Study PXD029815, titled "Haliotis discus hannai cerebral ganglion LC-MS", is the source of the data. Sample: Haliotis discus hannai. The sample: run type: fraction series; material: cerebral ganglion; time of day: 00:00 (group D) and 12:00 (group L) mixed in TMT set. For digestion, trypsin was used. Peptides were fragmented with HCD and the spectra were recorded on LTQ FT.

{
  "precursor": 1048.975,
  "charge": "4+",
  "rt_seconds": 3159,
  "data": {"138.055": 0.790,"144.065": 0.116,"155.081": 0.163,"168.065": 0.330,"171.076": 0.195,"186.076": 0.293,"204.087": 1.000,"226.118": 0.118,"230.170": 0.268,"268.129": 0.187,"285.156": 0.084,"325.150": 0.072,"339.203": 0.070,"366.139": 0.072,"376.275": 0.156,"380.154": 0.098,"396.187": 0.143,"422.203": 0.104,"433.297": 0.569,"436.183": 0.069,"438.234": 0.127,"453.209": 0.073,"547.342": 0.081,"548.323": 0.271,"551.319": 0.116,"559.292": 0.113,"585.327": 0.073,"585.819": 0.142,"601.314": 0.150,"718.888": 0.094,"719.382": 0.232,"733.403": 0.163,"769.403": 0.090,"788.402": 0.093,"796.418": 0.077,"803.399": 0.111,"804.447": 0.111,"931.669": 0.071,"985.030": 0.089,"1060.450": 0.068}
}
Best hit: no reliable match
Observed mass: 4191.871 Da